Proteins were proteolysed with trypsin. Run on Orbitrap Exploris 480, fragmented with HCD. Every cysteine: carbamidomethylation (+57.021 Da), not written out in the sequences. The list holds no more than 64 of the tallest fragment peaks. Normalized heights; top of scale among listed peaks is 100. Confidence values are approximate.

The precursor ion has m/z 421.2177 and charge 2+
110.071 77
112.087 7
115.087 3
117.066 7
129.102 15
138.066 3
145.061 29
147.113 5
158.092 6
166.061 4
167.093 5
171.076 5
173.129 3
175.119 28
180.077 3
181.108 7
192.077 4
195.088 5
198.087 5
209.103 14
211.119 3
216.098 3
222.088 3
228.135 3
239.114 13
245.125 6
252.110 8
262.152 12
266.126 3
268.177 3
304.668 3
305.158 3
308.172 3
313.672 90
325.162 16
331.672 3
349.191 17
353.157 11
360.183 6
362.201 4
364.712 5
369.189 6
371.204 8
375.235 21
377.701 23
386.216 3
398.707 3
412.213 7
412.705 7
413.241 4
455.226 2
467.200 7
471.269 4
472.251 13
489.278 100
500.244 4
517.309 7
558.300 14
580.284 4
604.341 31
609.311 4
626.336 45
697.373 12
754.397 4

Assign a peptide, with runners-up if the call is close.
SGAHNLSR
Posterior probability: 99%

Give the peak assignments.
y1 = 175.119; y2 = 262.152; y3 = 375.235; y4 = 489.278; y5 = 626.336; y5^2+ = 313.672; y6 = 697.373; y6^2+ = 349.191; y7 = 754.397; y7^2+ = 377.701; b2 = 145.061; b3 = 216.098; b4 = 353.157; b5 = 467.200; b6 = 580.284; y1-NH3 = 158.092; y2-NH3 = 245.125; y4-H2O = 471.269; y4-NH3 = 472.251; y5-NH3 = 609.311; y5-H2O^2+ = 304.668; y5-NH3^2+ = 305.158; y7-NH3^2+ = 369.189; b3-H2O = 198.087; a2 = 117.066; a4 = 325.162; precursor-H2O^2+ = 412.213; precursor-NH3^2+ = 412.705; int AH-CO = 181.108; int AH = 209.103; int NL = 228.135; int HN = 252.110; int GAH = 266.126; imm(H) = 110.071; imm(R-NH3) = 112.087

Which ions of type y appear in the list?
y1, y2, y3, y4, y5, y6 and y7.